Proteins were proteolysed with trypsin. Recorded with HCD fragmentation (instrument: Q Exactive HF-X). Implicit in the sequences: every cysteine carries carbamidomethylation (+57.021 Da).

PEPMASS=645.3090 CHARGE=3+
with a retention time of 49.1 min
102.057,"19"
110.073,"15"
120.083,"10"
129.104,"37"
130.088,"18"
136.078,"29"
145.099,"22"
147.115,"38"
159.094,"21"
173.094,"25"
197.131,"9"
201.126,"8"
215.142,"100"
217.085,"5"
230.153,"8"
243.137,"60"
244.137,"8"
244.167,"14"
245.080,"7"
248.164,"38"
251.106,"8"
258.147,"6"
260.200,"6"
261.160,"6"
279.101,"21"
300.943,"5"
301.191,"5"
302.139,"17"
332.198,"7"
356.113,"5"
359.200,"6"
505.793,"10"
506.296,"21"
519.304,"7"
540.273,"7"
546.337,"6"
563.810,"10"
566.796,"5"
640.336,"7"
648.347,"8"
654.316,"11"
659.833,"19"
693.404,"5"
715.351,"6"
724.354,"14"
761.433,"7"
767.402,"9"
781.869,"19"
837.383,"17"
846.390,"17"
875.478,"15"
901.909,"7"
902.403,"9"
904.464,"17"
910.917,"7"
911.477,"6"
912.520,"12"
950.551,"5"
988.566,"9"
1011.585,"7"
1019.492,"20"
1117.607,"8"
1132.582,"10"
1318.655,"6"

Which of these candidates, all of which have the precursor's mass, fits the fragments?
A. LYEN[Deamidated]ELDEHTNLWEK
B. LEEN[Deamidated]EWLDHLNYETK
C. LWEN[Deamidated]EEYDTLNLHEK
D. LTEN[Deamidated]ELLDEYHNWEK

Answer: B
Tally of matched b and y ions: 2 for A, 16 for B, 5 for C and 3 for D.

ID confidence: 0.99
Annotated peaks: imm. E = 102.06, imm. H = 110.07, y1-H2O = 129.10, y1-NH3 = 130.09, imm. Y = 136.08, y1 = 147.12, imm. W = 159.09, a2 = 215.14, internal EN[Deamidated]-CO = 217.09, y2-H2O = 230.15, b2 = 243.14, internal EN[Deamidated] = 245.08, y2 = 248.16, y3-H2O = 359.20, y4 = 540.27, y9²⁺ = 566.80, y5 = 654.32, y10²⁺ = 659.83, y11-H2O²⁺ = 715.35, y11²⁺ = 724.35, y6 = 767.40, y12²⁺ = 781.87, y13-H2O²⁺ = 837.38, y13²⁺ = 846.39, y14-H2O²⁺ = 901.91, y14-NH3²⁺ = 902.40, y7 = 904.46, y14²⁺ = 910.92, y8 = 1019.49, y9 = 1132.58, y10 = 1318.66